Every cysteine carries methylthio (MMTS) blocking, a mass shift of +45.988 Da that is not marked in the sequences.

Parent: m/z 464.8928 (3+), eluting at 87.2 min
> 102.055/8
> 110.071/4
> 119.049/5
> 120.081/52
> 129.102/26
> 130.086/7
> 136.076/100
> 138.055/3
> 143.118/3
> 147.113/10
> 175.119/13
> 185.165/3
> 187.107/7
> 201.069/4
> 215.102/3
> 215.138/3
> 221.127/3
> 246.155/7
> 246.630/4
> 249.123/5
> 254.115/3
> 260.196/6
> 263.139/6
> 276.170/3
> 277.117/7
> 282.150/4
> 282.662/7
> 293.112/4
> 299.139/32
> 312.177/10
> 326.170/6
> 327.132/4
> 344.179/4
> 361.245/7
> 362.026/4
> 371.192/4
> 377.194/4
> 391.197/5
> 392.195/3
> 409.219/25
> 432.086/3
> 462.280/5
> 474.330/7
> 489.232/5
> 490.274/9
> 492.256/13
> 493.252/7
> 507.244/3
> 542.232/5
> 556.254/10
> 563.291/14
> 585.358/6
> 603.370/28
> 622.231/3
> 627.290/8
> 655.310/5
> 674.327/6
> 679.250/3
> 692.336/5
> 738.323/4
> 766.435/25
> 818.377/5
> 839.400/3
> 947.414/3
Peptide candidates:
  FKDVFEAM[+15.9949]YAR | 99%
Calculated monoisotopic mass: 1391.6544 Da
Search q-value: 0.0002
From protein: Isocitrate dehydrogenase [NADP] cytoplasmic (IDP2, P41939)
Position in protein: 223-233
Protein's organism: Saccharomyces cerevisiae
Stretches of unproven order: F1-K2, V4-E6
Annotation:
175.119: y1 +R
246.155: y2 +A
409.219: y3 +Y
556.254: y4 +M[+15.9949]
627.290: y5 +A
276.170: b2 +FK
391.197: b3 +D
392.195: y3-NH3
492.256: y4-CH4SO
563.291: y5-CH4SO
692.336: y6-CH4SO
738.323: y6-H2O
839.400: y7-CH4SO
102.055: E immonium
120.081: F immonium
136.076: Y immonium

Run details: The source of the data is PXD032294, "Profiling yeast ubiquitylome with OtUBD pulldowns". The sample analysed here came from Saccharomyces cerevisiae. Conditions of this sample: material: whole cell lysate, affinity pulldown eluate; medium: YPD; time: mid-exponential phase. Protease: trypsin. Instrument used: Q Exactive.